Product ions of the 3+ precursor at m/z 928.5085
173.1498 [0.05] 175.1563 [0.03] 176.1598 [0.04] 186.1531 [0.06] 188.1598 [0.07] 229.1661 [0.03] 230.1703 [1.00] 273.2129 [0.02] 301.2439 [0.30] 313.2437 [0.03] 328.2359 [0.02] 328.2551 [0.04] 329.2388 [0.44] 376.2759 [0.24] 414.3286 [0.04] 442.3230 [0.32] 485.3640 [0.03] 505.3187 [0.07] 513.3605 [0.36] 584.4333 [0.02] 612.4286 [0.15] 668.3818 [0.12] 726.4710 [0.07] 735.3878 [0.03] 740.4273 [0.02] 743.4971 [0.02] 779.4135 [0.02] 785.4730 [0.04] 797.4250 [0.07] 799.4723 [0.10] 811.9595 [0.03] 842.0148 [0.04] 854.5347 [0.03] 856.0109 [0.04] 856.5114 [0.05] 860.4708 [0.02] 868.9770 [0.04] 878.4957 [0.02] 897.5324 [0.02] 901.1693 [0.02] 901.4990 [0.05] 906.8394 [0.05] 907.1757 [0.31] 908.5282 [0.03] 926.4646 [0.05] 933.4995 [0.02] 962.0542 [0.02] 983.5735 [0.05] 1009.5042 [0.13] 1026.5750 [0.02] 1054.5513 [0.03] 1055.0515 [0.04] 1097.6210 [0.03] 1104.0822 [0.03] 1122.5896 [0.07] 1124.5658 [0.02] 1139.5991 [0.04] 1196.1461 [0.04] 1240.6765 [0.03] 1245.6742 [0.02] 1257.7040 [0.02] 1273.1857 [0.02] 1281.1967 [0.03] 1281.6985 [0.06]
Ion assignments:
376.2759	y1 +K(+229.16)
505.3187	y2 +E
668.3818	y3 +Y
797.4250	y4 +E
926.4646	y5 +E
329.2388	b1 +(+229.16)-V
442.3230	b2 +L
513.3605	b3 +A
612.4286	b4 +V
726.4710	b5 +N
854.5347	b6 +Q
983.5735	b7 +E
1097.6210	b8 +N
1240.6765	b9 +E(+14.02)
799.4723	b10^2+ +K(+229.16)
856.0109	b11^2+ +L
779.4135	y4-H2O
1009.5042	y6-CH4SO
1122.5896	y7-CH4SO
301.2439	a1
414.3286	a2
485.3640	a3
584.4333	a4
907.1757	p-CH4SO^3+
230.1703	tag ion
856.5114	b11^2+ M+1
Candidate: (+229.16)-VLAVNQENE(+14.02)K(+229.16)LM(+15.99)EEYEK(+229.16) (prob. 0.90)
Elemental formula: C114[13C]12H206N25[15N]3O39S

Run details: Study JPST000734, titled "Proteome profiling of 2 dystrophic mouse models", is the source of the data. The origin of the sample is Mus musculus. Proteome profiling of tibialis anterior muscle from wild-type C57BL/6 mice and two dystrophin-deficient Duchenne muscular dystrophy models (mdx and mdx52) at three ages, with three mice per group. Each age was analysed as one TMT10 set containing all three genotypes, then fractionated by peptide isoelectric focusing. The digestion used trypsin. Spectra were acquired by HCD fragmentation; the instrument was Q Exactive.